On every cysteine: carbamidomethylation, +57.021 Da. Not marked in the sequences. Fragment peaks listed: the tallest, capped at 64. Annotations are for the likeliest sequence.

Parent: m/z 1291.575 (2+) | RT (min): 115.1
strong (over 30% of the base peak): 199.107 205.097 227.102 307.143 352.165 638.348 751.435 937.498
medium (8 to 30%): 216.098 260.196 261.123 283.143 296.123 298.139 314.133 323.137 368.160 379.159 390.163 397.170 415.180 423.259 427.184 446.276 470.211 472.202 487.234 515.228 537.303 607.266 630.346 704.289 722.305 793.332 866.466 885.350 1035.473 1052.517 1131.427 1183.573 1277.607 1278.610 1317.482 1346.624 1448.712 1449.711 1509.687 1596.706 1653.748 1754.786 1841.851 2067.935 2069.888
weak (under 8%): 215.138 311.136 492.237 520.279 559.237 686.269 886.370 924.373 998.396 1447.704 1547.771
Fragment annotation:
260.196,y2
423.259,y3
537.303,y4
638.348,y5
751.435,y6
866.466,y7
937.498,y8
1052.517,y9
1183.573,y10
1346.624,y11
1509.687,y12
1596.706,y13
1653.748,y14
1754.786,y15
1841.851,y16
2067.935,y18
205.097,b2
352.165,b3
515.228,b4
520.279,y4-NH3
487.234,a4
199.107,internal-PE-CO
215.138,internal-LT
216.098,internal-TN
227.102,internal-PE
261.123,internal-YP
283.143,internal-FY-CO
296.123,internal-PES-H2O
311.136,internal-FY
314.133,internal-PES
368.160,internal-GFY
379.159,internal-TNY
390.163,internal-YPE
415.180,internal-PEST
472.202,internal-PESTG
559.237,internal-PESTGS
Candidate: FGFYPESTGSYYMDADLTNYIK [secure, 99%]
Modified residues: none
Monoisotopic mass: 2581.1359 Da
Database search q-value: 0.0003

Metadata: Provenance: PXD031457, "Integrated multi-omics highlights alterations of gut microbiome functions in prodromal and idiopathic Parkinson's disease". Sample details: organism: human gut metagenome; material: feces. The protease here was trypsin. Spectra from Q Exactive HF.